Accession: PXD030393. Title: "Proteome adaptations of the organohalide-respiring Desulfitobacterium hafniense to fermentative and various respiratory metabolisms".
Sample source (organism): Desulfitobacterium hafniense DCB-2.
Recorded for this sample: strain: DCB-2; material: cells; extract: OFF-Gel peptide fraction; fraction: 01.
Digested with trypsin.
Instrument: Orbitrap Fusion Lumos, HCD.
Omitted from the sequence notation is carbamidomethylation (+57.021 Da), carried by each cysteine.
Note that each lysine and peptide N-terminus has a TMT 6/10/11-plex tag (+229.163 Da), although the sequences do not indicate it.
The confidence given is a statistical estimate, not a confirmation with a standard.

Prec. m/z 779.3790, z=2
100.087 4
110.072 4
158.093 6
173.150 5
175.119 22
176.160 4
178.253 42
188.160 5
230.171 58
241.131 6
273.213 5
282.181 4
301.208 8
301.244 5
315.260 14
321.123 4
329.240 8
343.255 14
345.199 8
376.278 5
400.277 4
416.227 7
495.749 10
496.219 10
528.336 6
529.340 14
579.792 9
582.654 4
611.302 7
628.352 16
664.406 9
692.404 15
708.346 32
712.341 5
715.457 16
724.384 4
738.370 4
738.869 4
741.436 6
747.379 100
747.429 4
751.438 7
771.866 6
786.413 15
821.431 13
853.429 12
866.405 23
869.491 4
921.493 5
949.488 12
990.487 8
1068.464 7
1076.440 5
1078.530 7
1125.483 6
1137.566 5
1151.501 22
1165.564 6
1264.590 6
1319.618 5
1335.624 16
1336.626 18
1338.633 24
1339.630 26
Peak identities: {"prec-CH4SO 2+": 747.38, "tag ion": 230.17, "b4": 708.35, "y1": 175.12, "y10-CH4SO": 1151.50, "y7-CH4SO": 786.41, "a1": 315.26, "b1": 343.26, "b5": 821.43, "b6": 949.49, "y4-CH4SO": 416.23, "b7": 1078.53, "y1-NH3": 158.09, "b8": 1165.56, "a6": 921.49, "a8": 1137.57}
Peptide call: LM[Dioxidation]SDLQESAM[Oxidation]R, 90%
Mods: dioxidation on M2 and oxidation on M10
Precursor error: +3.7 ppm
Intensity explained: 44%
Cleavages seen: 7 of 10
Protein match: Chemotaxis protein CheA (Dhaf_4155, B8FTS1)
Residues: 392-402
Organism: Desulfitobacterium hafniense
Order not fixed by the main ion series: M2-D4, A9-M10